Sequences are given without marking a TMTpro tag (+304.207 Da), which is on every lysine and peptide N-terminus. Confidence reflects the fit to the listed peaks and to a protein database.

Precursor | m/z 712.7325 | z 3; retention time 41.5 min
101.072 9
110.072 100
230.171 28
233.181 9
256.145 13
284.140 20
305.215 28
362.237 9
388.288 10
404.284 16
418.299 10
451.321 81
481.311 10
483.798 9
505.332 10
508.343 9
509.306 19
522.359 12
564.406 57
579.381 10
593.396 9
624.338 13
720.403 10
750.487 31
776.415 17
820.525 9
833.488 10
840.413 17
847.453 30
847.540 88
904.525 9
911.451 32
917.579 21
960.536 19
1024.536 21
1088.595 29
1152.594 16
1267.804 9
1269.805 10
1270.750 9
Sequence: M(+15.99)TASEALQHPWLK [near certain, 99%]
Modifications: oxidation on M1; Elemental formula: C84[13C]14H156N20[15N]4O26S; Matched intensity: 71%; Bond coverage: 9 of 12; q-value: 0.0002; Protein's organism: Mus musculus; Measured neutral mass: 2135.176 Da; Order not shown by the fragments: M1-A3, S4-E5
Identified fragments:
451.32  y1
564.41  y2
750.49  y3
847.54  y4
624.34  b3
840.41  b5
911.45  b6
1024.54  b7
1152.59  b8
776.42  b5-CH4SO
847.45  b6-CH4SO
960.54  b7-CH4SO
1088.60  b8-CH4SO
256.15  internal PW-CO
284.14  internal PW
101.07  Q immonium
110.07  H immonium
305.22  cleaved tag

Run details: The origin of the sample is Mus musculus. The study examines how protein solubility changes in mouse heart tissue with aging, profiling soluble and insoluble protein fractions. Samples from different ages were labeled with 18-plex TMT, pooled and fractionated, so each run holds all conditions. Recorded for this sample: material: heart tissue; fraction: 31. Proteolysis was carried out with trypsin. Mass spectrometer Q Exactive HF, fragmentation HCD.